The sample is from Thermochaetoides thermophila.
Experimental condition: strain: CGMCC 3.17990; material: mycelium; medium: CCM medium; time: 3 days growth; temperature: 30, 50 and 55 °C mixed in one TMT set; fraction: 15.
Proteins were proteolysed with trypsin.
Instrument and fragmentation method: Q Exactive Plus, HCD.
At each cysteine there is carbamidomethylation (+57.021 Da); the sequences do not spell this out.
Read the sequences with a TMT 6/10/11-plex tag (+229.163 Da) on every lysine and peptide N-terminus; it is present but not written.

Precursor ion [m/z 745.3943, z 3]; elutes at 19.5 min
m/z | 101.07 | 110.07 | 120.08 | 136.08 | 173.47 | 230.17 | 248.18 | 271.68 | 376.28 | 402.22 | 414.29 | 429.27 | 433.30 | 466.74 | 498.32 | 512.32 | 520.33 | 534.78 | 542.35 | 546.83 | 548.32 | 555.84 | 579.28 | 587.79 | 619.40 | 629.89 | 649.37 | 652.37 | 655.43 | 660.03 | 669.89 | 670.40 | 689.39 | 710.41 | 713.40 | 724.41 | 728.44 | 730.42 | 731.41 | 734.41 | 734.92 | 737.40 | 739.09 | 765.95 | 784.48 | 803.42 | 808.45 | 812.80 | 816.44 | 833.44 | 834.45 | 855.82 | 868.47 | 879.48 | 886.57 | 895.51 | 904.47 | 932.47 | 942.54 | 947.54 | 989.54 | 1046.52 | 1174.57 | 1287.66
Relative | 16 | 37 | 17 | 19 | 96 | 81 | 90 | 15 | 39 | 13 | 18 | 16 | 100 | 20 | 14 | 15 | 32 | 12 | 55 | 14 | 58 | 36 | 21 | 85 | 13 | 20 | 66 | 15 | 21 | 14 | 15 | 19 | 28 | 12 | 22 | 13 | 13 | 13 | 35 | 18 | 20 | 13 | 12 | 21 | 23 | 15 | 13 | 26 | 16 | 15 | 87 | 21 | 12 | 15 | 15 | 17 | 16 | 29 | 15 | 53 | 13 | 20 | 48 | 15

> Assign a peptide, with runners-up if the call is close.
1) ALQM(ox)NENQILGQTN(deam)GK, 90%

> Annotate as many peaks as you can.
376.28 is y1, 433.30 is y2, 548.32 is y3, 649.37 is y4, 834.45 is y6, 947.54 is y7, 414.29 is b2, 542.35 is b3, 689.39 is b4, 803.42 is b5, 932.47 is b6, 1046.52 is b7, 1174.57 is b8, 1287.66 is b9, 816.44 is y6-H2O, 868.47 is b6-CH4SO, 101.07 is immonium Q, 230.17 is whole tag